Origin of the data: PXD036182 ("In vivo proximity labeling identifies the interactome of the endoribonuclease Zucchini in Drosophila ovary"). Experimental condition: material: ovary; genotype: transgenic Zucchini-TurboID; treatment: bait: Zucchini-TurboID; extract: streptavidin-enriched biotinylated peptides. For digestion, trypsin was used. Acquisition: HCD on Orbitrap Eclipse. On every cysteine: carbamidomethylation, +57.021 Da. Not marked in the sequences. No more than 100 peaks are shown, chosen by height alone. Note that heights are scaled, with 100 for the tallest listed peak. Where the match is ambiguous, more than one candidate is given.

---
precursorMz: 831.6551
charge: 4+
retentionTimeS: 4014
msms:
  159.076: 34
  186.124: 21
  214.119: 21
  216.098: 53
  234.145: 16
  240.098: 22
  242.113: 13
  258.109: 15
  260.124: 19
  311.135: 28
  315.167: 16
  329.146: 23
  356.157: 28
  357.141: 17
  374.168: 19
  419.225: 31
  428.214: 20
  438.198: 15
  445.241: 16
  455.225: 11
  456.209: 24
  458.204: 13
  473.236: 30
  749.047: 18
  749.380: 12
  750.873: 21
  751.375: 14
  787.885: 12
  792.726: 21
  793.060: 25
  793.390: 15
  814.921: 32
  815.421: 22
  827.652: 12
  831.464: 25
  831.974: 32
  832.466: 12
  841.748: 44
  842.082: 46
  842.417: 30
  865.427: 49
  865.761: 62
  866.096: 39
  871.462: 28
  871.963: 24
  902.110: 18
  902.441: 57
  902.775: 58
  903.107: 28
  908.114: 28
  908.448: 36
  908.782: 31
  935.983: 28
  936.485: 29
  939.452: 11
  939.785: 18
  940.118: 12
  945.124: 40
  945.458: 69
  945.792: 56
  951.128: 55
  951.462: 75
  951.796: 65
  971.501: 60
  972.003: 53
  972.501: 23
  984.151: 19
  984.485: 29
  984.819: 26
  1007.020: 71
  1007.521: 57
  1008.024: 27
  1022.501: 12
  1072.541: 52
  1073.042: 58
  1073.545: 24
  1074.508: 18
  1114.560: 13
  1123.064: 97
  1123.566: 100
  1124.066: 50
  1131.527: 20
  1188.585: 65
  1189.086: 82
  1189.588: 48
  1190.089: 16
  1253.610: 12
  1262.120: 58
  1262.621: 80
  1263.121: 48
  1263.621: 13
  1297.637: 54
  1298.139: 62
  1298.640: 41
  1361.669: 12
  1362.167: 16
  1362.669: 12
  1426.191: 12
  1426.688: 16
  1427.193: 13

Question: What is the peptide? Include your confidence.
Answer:
  SATNVEQAFMTMAAEIKNRVGPPSSATDNASK	99%

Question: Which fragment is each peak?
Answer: 159.076 = b(2)+; 186.124 = int. NV-CO; 214.119 = int. NV; 216.098 = int. TN; 234.145 = y(2)+; 240.098 = int. EQ-H2O; 242.113 = b(3)-H2O+; 258.109 = int. EQ; 260.124 = b(3)+; 311.135 = int. EQA-H2O; 315.167 = int. TNV; 329.146 = int. EQA; 356.157 = b(4)-H2O+; 357.141 = b(4)-NH3+; 374.168 = b(4)+; 419.225 = y(4)+; 428.214 = int. VEQA; 445.241 = a(5)+; 455.225 = b(5)-H2O+; 456.209 = b(5)-NH3+; 473.236 = b(5)+; 749.047 = y(22)+++; 749.380 = y(22)+++ 13C; 750.873 = y(15)++; 751.375 = y(15)++ 13C; 792.726 = y(23)+++; 793.060 = y(23)+++ 13C; 793.390 = y(23)+++ 13C2; 814.921 = y(16)++; 815.421 = y(16)++ 13C; 841.748 = y(24)+++; 842.082 = y(24)+++ 13C; 842.417 = y(24)+++ 13C2; 865.427 = y(25)+++; 865.761 = y(25)+++ 13C; 866.096 = y(25)+++ 13C2; 871.462 = y(17)++; 871.963 = y(17)++ 13C; 908.114 = y(26)+++; 908.448 = y(26)+++ 13C; 908.782 = y(26)+++ 13C2; 935.983 = y(18)++; 936.485 = y(18)++ 13C; 951.128 = y(27)+++; 951.462 = y(27)+++ 13C; 951.796 = y(27)+++ 13C2; 971.501 = y(19)++; 972.003 = y(19)++ 13C; 972.501 = y(19)++ 13C2; 984.151 = y(28)+++; 984.485 = y(28)+++ 13C; 984.819 = y(28)+++ 13C2; 1007.020 = y(20)++; 1007.521 = y(20)++ 13C; 1008.024 = y(20)++ 13C2; 1072.541 = y(21)++; 1073.042 = y(21)++ 13C; 1073.545 = y(21)++ 13C2; 1074.508 = y(11)+; 1114.560 = y(22)-NH3++; 1123.064 = y(22)++; 1123.566 = y(22)++ 13C; 1124.066 = y(22)++ 13C2; 1131.527 = y(12)+; 1188.585 = y(23)++; 1189.086 = y(23)++ 13C; 1189.588 = y(23)++ 13C2; 1190.089 = y(23)++ 13C3; 1253.610 = y(24)-NH3++; 1262.120 = y(24)++; 1262.621 = y(24)++ 13C; 1263.121 = y(24)++ 13C2; 1263.621 = y(24)++ 13C3; 1297.637 = y(25)++; 1298.139 = y(25)++ 13C; 1298.640 = y(25)++ 13C2; 1361.669 = y(26)++; 1362.167 = y(26)++ 13C; 1362.669 = y(26)++ 13C2; 1426.191 = y(27)++; 1426.688 = y(27)++ 13C; 1427.193 = y(27)++ 13C2